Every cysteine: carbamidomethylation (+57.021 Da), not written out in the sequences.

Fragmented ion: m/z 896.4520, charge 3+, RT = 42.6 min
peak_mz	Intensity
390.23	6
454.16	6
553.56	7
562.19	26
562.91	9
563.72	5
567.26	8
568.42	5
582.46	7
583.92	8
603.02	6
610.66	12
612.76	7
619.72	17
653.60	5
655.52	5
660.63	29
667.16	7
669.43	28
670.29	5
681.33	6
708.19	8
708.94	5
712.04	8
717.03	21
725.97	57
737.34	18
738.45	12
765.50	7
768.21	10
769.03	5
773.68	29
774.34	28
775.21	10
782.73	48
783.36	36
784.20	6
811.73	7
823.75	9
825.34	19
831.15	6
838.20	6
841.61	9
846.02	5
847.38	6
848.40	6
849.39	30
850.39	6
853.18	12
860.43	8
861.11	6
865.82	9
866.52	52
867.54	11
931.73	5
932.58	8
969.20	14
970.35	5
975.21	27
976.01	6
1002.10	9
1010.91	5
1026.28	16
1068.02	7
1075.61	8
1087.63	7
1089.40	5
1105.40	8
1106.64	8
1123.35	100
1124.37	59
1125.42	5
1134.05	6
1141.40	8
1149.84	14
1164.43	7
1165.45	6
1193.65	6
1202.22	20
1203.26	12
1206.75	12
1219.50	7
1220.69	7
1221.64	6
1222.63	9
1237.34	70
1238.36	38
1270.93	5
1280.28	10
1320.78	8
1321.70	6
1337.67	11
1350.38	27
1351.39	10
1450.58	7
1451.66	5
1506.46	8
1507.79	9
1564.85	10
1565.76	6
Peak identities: 390.23 [y3 +NEK] | 667.16 [y5 +NY] | 768.21 [y6 +T] | 825.34 [y7 +G] | 969.20 [y9 +SG] | 1026.28 [y10 +G] | 1123.35 [y11 +P] | 562.19 [y11++] | 1237.34 [y12 +N] | 1350.38 [y13 +I] | 1506.46 [y15 +GV] | 1202.22 [y23++] | 1280.28 [y24++ +R] | 567.26 [b5] | 737.34 [b7 +GL] | 866.52 [b8 +E] | 1337.67 [b12] | 669.43 [b12++] | 1450.58 [b13 +I] | 725.97 [b13++] | 1564.85 [b14 +N] | 782.73 [b14++] | 1010.91 [b20++] | 1068.02 [b21++ +N] | 1149.84 [b22++ +Y] | 1206.75 [b23++ +N] | 1105.40 [y11-H2O] | 849.39 [b8-NH3] | 1164.43 [b10-NH3] | 1002.10 [b20-H2O++] | 619.72 [b11++ or y12++] | 769.03 [y6 iso1] | 850.39 [b8-NH3 iso1] | 867.54 [b8 iso1] | 970.35 [y9 iso1] | 1124.37 [y11 iso1] | 1165.45 [b10-NH3 iso1] | 1238.36 [y12 iso1] | 1351.39 [y13 iso1] | 1451.66 [b13 iso1] | 1565.76 [b14 iso1]
Candidate: QRPGQGLEW(ox)IGVINPGSGGTNYNEK 0.65

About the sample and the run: Species of origin: Mus musculus. The sample: material: heart ventricle lysate. Enzymatic digestion was performed using trypsin. Fragmentation by CID; spectra measured on LTQ Orbitrap Discovery. The fragment scans are low resolution (about ±0.5 m/z).